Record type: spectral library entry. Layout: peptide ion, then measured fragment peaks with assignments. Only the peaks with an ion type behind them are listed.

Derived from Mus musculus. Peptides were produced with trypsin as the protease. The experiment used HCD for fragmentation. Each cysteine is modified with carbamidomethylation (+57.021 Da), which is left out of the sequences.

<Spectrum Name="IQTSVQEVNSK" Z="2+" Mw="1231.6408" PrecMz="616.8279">
<mz>101.071 102.055 129.102 130.086 147.113 216.134 225.124 234.145 242.150 331.161 343.197 348.187 357.176 412.221 444.208 447.256 576.299 686.341 687.329 890.455 991.506</mz>
<abundance>216 79 1000 520 602 73 328 264 547 44 46 412 49 56 46 261 209 45 92 166 403</abundance>
<annotation>"imm. Q" "imm. E" "y1-H2O" "y1-NH3" "y1" "y2-H2O" "b2-NH3" "y2" "b2" "y3-NH3" "b3" "y3" "VQE internal" "b4-H2O" "SVQE internal" "y4" "y5" "y6-H2O" "y6-NH3" "y8" "y9"</annotation>
</Spectrum>
Match confidence: 0.99

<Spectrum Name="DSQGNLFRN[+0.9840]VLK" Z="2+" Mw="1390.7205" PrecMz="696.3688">
<mz>101.071 120.081 129.102 130.086 147.113 175.071 185.056 186.088 203.066 216.098 242.186 260.197 272.136 313.114 331.123 359.265 388.146 419.204 474.293 531.308 532.289 586.827 630.395 638.855 777.466 890.545 901.411 918.444 1004.587 1033.471 1061.615 1132.537 1217.623 1245.618</mz>
<abundance>367 182 834 687 1000 277 176 48 145 25 91 543 76 143 30 100 49 45 83 78 43 39 28 33 118 89 35 157 45 352 243 170 39 37</abundance>
<annotation>"imm. Q" "imm. F" "y1-H2O" "y1-NH3" "y1" "a2" "b2-H2O" "QG internal" "b2" "SQ internal" "y2-H2O" "y2" "RN[+0.9840] internal" "b3-H2O" "b3" "y3" "b4" "FRN[+0.9840] internal" "y4" "y9++" "LFRN[+0.9840] internal" "y10-NH3++" "y5" "y11++" "y6" "y7" "b8-NH3" "b8" "y8" "b9" "y9" "b10" "a11" "b11"</annotation>
</Spectrum>
Match confidence: 0.99